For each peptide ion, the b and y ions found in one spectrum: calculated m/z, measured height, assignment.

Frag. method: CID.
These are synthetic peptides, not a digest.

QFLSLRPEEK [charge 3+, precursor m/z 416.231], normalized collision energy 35
* 147.11 (46) "y1"
* 203.10 (2) "y3++"
* 251.63 (14) "y4++"
* 276.13 (444) "b2"
* 276.16 (444) "y2"
* 373.22 (44) "b6++"
* 386.22 (196) "y6++"
* 389.22 (16) "b3"
* 421.75 (2) "b7++"
* 429.74 (999) "y7++"
* 476.25 (11) "b4"
* 486.27 (416) "b8++"
* 486.28 (416) "y8++"
* 502.25 (98) "y4"
* 550.79 (226) "b9++"
* 559.81 (67) "y9++"
* 589.33 (5) "b5"
* 658.35 (3) "y5"
* 745.44 (2) "b6"
* 771.44 (1) "y6"
* 842.49 (1) "b7"
* 858.47 (1) "y7"

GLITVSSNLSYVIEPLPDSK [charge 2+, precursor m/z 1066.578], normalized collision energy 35
* 349.17 (5) "y3"
* 385.24 (12) "b4"
* 446.22 (328) "y4"
* 484.31 (26) "b5"
* 559.31 (28) "y5"
* 571.34 (12) "b6"
* 624.33 (4) "y11++"
* 656.36 (910) "y6"
* 658.38 (19) "b7"
* 772.42 (24) "b8"
* 781.41 (5) "y14++"
* 785.40 (999) "y7"
* 874.46 (10) "y16++"
* 885.50 (155) "b9"
* 898.49 (479) "y8"
* 972.54 (61) "b10"
* 981.53 (19) "y18++"
* 997.56 (529) "y9"
* 1135.60 (70) "b11"
* 1160.62 (265) "y10"
* 1234.67 (151) "b12"
* 1247.65 (467) "y11"
* 1347.75 (325) "b13"
* 1360.74 (140) "y12"
* 1474.78 (100) "y13"
* 1476.79 (299) "b14"
* 1561.81 (102) "y14"
* 1573.85 (10) "b15"
* 1648.84 (263) "y15"
* 1686.93 (241) "b16"
* 1747.91 (29) "y16"
* 1783.98 (3) "b17"
* 1848.96 (14) "y17"
* 1899.01 (29) "b18"
* 1986.04 (13) "b19"

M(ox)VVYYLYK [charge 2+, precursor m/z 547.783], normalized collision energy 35
* 247.11 (260) "b2"
* 310.18 (124) "y2"
* 346.18 (400) "b3"
* 375.20 (23) "y5++"
* 423.26 (73) "y3"
* 474.27 (25) "y7++"
* 509.24 (58) "b4"
* 586.32 (147) "y4"
* 672.31 (45) "b5"
* 749.39 (643) "y5"
* 785.39 (82) "b6"
* 848.46 (999) "y6"
* 947.52 (53) "y7"
* 948.45 (120) "b7"

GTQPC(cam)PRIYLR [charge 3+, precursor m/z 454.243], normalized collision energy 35
* 159.08 (27) "b2"
* 175.12 (2) "y1"
* 226.14 (1) "y3++"
* 287.14 (44) "b3"
* 288.20 (12) "y2"
* 384.19 (2) "b4"
* 399.19 (9) "b7++"
* 409.26 (31) "y6++"
* 451.27 (1) "y3"
* 455.73 (1) "b8++"
* 489.27 (8) "y7++"
* 537.80 (999) "y8++"
* 544.22 (2) "b5"
* 564.35 (1) "y4"
* 593.81 (37) "b10++"
* 601.83 (374) "y9++"
* 641.27 (1) "b6"
* 652.35 (1) "y10++"
* 720.45 (1) "y5"

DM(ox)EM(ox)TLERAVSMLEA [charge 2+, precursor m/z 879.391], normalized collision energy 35
* 263.07 (2) "b2"
* 332.18 (66) "y3"
* 392.11 (7) "b3"
* 463.22 (26) "y4"
* 503.26 (11) "y9++"
* 519.72 (23) "b8++"
* 539.15 (26) "b4"
* 550.25 (104) "y5"
* 555.23 (42) "b9++"
* 604.77 (40) "b10++"
* 610.32 (20) "y11++"
* 640.20 (17) "b5"
* 648.28 (67) "b11++"
* 649.32 (59) "y6"
* 713.80 (186) "b12++"
* 748.36 (83) "y13++"
* 753.28 (50) "b6"
* 770.35 (603) "b13++"
* 821.88 (193) "y14++"
* 834.87 (999) "b14++"
* 876.46 (1) "y8"
* 882.32 (6) "b7"
* 1005.50 (48) "y9"
* 1038.42 (41) "b8"
* 1109.46 (82) "b9"
* 1118.59 (24) "y10"
* 1208.53 (510) "b10"
* 1219.64 (23) "y11"
* 1295.56 (100) "b11"
* 1366.67 (4) "y12"
* 1426.60 (201) "b12"
* 1495.71 (4) "y13"
* 1539.69 (45) "b13"

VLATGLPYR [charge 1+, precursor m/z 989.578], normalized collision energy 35
* 284.20 (28) "b3"
* 338.18 (73) "y2"
* 385.24 (24) "b4"
* 435.24 (999) "y3"
* 442.27 (476) "b5"
* 548.32 (342) "y4"
* 555.35 (473) "b6"
* 605.34 (657) "y5"
* 652.40 (31) "b7"
* 706.39 (520) "y6"
* 777.43 (707) "y7"
* 815.47 (70) "b8"
* 890.51 (157) "y8"